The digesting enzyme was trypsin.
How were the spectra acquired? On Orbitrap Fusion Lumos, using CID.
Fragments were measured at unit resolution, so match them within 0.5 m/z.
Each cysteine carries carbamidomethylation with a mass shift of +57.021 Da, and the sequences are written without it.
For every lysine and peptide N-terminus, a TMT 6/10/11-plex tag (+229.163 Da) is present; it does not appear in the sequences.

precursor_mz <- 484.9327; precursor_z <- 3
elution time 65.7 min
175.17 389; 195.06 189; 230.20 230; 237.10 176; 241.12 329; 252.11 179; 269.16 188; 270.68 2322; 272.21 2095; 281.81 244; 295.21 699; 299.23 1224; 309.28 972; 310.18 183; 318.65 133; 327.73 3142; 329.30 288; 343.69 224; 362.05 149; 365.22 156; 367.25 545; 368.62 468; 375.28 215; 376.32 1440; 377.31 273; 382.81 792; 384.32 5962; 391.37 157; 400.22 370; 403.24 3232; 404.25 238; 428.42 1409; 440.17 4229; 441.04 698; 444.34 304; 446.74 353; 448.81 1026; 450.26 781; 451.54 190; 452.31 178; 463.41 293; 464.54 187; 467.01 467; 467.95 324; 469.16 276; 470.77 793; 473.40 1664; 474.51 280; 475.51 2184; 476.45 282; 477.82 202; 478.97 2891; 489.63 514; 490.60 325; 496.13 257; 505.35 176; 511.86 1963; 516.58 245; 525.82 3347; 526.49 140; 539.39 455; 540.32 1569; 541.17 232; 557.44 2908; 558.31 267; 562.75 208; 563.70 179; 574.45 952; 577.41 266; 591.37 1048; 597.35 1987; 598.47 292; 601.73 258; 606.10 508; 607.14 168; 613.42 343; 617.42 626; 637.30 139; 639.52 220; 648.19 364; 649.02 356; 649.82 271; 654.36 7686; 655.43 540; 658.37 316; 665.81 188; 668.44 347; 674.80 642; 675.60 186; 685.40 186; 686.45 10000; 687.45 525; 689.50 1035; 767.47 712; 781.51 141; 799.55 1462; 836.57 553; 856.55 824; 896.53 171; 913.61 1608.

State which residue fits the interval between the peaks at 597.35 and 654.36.
The distance between the peaks is 57.01, which fits the residue mass of glycine (G), 57.02.

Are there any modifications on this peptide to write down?
None.

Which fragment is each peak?
175.17,y1
270.68,y4(2+)
272.21,y2
299.23,y5(2+)
327.73,y6(2+)
329.30,b1
384.32,y7(2+)
403.24,y3
404.25,y3+i
428.42,b2
448.81,y8(2+)
478.97,prec-H2O(3+)
525.82,b8(2+)
539.39,b3-H2O
540.32,y4
541.17,y4+i
557.44,b3
558.31,b3+i
591.37,b9(2+)
597.35,y5
598.47,y5+i
654.36,y6
655.43,y6+i
668.44,b4-H2O
686.45,b4
687.45,b4+i
767.47,y7
799.55,b5
856.55,b6
896.53,y8
913.61,b7

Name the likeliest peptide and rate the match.
VVEELGGHMPR (99%)

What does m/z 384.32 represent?
That's y7(2+) at m/z 384.32, in other words the last 7 residues (LGGHMPR), charge 2+.

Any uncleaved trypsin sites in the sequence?
No missed cleavages.

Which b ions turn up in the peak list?
b1, b2, b3, b4, b5, b6, b7, b8 and b9.